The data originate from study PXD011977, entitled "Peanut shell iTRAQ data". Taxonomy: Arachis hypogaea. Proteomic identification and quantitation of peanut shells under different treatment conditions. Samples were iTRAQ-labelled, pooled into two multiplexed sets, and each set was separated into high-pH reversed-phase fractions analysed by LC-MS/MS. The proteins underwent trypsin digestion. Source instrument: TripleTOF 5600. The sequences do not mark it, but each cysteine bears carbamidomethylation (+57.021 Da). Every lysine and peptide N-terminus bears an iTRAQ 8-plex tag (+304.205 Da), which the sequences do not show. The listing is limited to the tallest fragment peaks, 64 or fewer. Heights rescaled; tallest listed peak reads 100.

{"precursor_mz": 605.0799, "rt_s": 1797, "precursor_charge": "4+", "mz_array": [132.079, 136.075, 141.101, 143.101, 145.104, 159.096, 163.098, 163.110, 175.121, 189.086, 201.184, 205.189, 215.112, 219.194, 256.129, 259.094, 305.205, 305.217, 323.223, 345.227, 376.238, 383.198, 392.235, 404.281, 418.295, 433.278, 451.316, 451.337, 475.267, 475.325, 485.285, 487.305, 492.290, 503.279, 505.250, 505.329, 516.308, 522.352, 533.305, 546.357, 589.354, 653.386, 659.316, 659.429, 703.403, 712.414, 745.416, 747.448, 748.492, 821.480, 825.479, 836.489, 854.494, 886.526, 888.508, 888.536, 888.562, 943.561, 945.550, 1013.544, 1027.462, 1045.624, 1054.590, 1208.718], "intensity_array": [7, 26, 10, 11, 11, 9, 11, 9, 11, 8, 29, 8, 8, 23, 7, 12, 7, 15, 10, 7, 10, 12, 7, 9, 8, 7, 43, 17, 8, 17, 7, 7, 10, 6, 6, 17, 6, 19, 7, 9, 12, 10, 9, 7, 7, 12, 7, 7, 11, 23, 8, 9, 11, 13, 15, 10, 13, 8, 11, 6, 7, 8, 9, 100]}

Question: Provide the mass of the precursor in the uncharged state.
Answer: Taking the proton mass 1.00728 off the m/z and then multiplying by 4 gives 2416.290 Da.

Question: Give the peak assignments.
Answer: 451.32 -> y1, 522.35 -> y2, 653.39 -> y3, 821.48 -> y5, 1013.54 -> y17^2, 392.24 -> b1, 505.33 -> b2, 854.49 -> b5, 1054.59 -> b7, 1208.72 -> b9, 487.31 -> b2-18, 836.49 -> b5-18, 256.13 -> PGT internal, 136.08 -> immonium Y

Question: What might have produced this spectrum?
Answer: {"SIVYSLSPGTSVTPAMAK": "99%"}

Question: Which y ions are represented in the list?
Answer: y1, y2, y3, y5 and y17.

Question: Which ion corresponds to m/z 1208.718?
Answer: m/z 1208.718 represents b9, namely the first 9 residues (SIVYSLSPG), charge 1+.

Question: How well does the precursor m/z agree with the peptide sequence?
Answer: Calculated m/z: 605.0947; error: -24.5 ppm.